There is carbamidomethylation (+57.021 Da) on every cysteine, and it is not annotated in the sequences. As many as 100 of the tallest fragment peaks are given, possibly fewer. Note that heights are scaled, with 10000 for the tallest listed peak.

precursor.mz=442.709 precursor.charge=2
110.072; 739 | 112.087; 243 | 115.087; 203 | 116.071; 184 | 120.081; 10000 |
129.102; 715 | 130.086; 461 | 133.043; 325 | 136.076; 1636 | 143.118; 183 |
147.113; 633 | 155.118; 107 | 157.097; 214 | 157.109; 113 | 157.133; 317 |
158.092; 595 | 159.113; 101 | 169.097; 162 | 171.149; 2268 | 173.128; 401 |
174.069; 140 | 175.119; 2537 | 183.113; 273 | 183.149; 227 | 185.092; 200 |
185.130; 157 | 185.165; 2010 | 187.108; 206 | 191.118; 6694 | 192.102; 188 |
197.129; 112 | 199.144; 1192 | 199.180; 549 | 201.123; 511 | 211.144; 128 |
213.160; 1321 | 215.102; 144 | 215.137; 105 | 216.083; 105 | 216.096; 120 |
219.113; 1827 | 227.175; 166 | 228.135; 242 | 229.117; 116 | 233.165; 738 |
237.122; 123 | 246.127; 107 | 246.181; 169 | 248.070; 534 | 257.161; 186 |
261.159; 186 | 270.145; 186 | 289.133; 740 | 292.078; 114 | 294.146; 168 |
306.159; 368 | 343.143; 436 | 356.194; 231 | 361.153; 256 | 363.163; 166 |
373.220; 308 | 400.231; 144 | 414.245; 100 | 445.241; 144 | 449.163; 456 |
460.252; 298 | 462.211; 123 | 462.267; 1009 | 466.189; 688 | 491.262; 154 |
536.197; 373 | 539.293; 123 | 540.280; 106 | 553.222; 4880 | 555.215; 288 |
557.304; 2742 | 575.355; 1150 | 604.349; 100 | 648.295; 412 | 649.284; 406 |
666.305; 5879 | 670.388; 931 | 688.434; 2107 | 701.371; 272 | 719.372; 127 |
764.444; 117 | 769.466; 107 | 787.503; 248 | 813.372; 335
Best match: AFLSCMR, 0.99
Modifications: only the fixed ones | Molecular formula: C37H61N11O10S2 | Theoretical neutral mass: 883.4044 Da | Matched intensity: 60% | Neutral mass: 883.403 Da | Residues the ladder does not order: none
Explained peaks:
  112.087 imm R-17
  120.081 imm F
  133.043 imm C(cam)
  157.109 y1-18
  158.092 y1-17
  173.128 LS-28 internal
  175.119 y1
  183.113 LS-18 internal
  191.118 a2
  201.123 LS internal
  219.113 b2
  233.165 FL-28 internal
  248.070 SC internal
  261.159 FL internal
  289.133 y2-17
  292.078 CM internal
  306.159 y2
  343.143 LSC-18 internal
  361.153 LSC internal
  449.163 y3-17
  466.189 y3
  536.197 y4-17
  553.222 y4
  648.295 y5-18
  649.284 y5-17
  666.305 y5
  813.372 y6

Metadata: Organisms in this study: Spodoptera frugiperda and Trichoplusia ni. Sample conditions: strain: Sf21; material: cells; extract: tryptic peptides, high pH reversed-phase prefractionated; method: MaxQuant Andromeda peak list, HCD FTMS. Digest: trypsin. These are deconvoluted peaks, so an ion of higher charge, the precursor included, can appear at its 1+ m/z.